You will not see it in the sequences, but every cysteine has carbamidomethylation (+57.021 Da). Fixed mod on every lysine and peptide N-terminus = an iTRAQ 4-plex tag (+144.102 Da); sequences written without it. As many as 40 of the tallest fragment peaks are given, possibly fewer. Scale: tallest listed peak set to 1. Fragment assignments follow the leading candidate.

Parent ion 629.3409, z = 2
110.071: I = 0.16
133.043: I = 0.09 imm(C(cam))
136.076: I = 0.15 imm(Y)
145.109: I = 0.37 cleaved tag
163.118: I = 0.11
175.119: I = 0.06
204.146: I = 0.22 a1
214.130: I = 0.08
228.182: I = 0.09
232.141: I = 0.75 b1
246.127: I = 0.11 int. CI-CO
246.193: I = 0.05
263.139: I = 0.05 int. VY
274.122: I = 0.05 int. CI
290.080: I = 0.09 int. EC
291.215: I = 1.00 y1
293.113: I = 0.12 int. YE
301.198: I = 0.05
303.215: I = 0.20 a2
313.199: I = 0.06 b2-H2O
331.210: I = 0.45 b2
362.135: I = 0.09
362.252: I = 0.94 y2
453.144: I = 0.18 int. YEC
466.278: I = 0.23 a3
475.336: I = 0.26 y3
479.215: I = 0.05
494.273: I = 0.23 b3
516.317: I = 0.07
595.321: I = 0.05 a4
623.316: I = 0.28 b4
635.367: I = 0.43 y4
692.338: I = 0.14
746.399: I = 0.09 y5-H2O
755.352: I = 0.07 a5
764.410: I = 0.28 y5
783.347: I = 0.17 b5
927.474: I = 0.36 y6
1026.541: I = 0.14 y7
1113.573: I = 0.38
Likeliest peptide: SVYECIAK, probability 99%
PTMs: only the fixed ones | Molecular formula: C50[13C]6H92N12[15N]2O16S | Precursor mass error: -0.5 ppm | Matched intensity: 85% | Backbone bonds with an ion: 7 of 7 | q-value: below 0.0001 | Measured neutral mass: 1256.667 Da | Order not fixed by the main ion series: none

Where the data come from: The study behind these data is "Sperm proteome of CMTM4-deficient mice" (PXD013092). Sample: Mus musculus. Conditions of this sample: material: sperm; itraq mix: Cmtm4 knockout and wild type. Digestion was done with trypsin. Mass spectrometer used: Q Exactive.